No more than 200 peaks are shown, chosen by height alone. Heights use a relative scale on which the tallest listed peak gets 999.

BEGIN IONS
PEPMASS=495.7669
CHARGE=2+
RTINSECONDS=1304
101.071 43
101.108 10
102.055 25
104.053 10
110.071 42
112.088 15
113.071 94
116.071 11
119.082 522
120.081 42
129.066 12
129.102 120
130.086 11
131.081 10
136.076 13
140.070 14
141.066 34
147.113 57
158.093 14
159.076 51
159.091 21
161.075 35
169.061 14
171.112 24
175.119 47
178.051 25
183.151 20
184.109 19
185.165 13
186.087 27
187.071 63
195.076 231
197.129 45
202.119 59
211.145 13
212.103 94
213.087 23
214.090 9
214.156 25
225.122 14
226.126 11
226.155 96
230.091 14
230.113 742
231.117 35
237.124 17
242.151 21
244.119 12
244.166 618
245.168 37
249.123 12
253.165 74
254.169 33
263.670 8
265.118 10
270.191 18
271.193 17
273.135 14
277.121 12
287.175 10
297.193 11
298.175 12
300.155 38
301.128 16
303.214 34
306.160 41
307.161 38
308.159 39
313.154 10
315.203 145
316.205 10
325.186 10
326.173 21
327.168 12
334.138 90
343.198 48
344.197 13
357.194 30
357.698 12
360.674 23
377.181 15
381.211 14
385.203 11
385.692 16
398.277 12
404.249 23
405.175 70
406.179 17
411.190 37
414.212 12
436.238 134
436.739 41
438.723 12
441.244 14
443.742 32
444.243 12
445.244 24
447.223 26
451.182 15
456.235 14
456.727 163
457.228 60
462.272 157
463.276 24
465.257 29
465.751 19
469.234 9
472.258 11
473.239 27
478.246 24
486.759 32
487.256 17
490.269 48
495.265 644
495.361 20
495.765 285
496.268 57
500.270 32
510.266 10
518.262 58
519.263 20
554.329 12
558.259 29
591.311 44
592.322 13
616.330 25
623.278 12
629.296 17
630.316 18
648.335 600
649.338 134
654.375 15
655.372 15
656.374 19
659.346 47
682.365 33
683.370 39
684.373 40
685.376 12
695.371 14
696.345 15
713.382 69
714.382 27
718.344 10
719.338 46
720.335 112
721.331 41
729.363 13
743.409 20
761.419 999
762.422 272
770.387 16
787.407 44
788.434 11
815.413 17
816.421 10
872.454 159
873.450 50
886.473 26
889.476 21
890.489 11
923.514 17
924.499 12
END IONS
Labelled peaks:
y1	147.113
y2	244.166
y3	315.203
y4	462.272
y5	591.311
y6	648.335
y7	761.419
y7^2+	381.211
y8	889.476
y8^2+	445.244
b2	230.113
b3	343.198
y1-H2O	129.102
y1-NH3	130.086
y2-H2O	226.155
y3-H2O	297.193
y3-NH3	298.175
y7-H2O	743.409
y8-NH3	872.454
y8-H2O^2+	436.238
b2-H2O	212.103
b2-NH3	213.087
b3-H2O	325.186
b3-NH3	326.173
b7-H2O	729.363
a2	202.119
precursor-H2O^2+	486.759
precursor^2+	495.765
int(GE-CO)	159.076
int(GE-H2O)	169.061
int(LG)	171.112
int(GE)	187.071
int(QL-CO)	214.156
int(QL)	242.151
int(EF-CO)	249.123
int(EF)	277.121
int(LGE)	300.155
int(GEF)	334.138
int(GEFA)	405.175
int(LGEF)	447.223
imm(Q)	101.071
imm(K)	101.108
imm(E)	102.055
imm(F)	120.081
b2 isotope	231.117
y2 isotope	245.168
y3 isotope	316.205
int(GEFA) isotope	406.179
y8-H2O^2+ isotope	436.739
y4 isotope	463.276
precursor^2+ isotope	496.268
y6 isotope	649.338
y7 isotope	762.422
y8-NH3 isotope	873.450
Match: TQLGEFAPK
How sure: 99%
Calculated monoisotopic mass: 989.5182 Da
Precursor mass error: +1.1 ppm
Bond coverage: 8 of 8
Taxon: Akkermansia muciniphila
Stretches of unproven order: none
Further peaks fit a co-eluting peptide: GMPTNKLVSKPLPPDLGSK [z=4] - y4 404.249, y6 616.330, y7 713.382, y9 923.514

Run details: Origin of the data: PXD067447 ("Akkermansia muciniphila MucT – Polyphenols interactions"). Taxon: Akkermansia muciniphila ATCC BAA-835. Sample conditions: strain: MucT (ATCC BAA-835); material: cells; medium: basal medium; treatment: vehicle control; time: 21 h. Digest: trypsin. Run on Orbitrap Exploris 480, fragmented with HCD.